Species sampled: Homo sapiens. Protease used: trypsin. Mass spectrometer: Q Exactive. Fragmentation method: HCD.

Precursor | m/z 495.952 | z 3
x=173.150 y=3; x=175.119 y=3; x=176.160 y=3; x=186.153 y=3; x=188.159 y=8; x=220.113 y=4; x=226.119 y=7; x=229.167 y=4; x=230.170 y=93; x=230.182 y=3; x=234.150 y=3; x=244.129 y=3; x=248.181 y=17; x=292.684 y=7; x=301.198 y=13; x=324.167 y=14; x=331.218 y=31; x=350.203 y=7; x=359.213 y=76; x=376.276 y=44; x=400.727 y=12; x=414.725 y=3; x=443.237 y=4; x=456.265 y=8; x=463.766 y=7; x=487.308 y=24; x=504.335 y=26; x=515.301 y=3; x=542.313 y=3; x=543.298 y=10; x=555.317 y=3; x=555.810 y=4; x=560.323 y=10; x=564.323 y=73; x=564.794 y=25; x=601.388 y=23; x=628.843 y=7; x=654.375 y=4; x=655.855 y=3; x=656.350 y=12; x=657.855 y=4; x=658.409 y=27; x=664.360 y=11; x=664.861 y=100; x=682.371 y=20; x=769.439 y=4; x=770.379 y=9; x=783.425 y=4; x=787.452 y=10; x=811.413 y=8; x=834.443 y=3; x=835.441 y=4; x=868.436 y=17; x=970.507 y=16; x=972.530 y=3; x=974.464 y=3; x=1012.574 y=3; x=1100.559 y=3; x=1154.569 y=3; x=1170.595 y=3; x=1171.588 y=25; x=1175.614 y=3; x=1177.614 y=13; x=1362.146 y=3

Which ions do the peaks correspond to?
m/z 376.276: y1
m/z 504.335: y2
m/z 601.388: y3
m/z 301.198: y3^2+
m/z 658.409: y4
m/z 787.452: y5
m/z 564.323: y8^2+
m/z 359.213: b1
m/z 456.265: b2
m/z 543.298: b3
m/z 350.203: b4^2+
m/z 414.725: b5^2+
m/z 443.237: b6^2+
m/z 487.308: y2-NH3
m/z 292.684: y3-NH3^2+
m/z 769.439: y5-H2O
m/z 463.766: y6-NH3^2+
m/z 1012.574: y7-H2O
m/z 555.317: y8-H2O^2+
m/z 555.810: y8-NH3^2+
m/z 682.371: b4-NH3
m/z 811.413: b5-NH3
m/z 868.436: b6-NH3
m/z 331.218: a1
m/z 515.301: a3
m/z 226.119: PQ internal
m/z 230.170: whole tag

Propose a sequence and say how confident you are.
  (tmt)-EPSREGPQK(tmt), 99%

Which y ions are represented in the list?
y1, y2, y3, y4, y5 and y8.

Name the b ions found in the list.
b1, b2, b3, b4, b5 and b6.